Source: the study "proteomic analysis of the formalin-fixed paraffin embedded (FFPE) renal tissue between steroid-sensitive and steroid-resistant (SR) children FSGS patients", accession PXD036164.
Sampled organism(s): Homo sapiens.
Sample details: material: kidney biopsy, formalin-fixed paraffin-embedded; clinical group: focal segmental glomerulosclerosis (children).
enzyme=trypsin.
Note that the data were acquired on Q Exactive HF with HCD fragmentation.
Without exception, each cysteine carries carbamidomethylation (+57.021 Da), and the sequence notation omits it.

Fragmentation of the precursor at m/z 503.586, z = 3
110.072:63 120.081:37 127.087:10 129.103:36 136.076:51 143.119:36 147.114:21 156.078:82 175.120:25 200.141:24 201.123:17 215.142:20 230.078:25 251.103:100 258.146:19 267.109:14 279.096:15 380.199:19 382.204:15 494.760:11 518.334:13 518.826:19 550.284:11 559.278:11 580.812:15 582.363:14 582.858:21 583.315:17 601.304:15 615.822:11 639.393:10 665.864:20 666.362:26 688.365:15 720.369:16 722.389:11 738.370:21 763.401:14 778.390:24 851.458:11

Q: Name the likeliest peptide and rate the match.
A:
1. DYIEHLHGQFLH (prob. 0.99)

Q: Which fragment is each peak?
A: 251.10 [a2], 156.08 [y1], 110.07 [imm. H], 136.08 [imm. Y], 120.08 [imm. F], 738.37 [y6], 279.10 [b2], 601.30 [y5], 267.11 [internal EH], 550.28 [y9-H2O++], 615.82 [y10++], 494.76 [y8++], 559.28 [y9++], 851.46 [y7]

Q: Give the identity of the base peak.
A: Peak m/z 251.103 -> a2: the first 2 residues (DY), charge 1+, minus CO.

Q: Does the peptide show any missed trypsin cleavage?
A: No site was missed.

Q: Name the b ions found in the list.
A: b2.

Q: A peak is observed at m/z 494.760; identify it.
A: That's y8++ at m/z 494.760, in other words the last 8 residues (HLHGQFLH), charge 2+.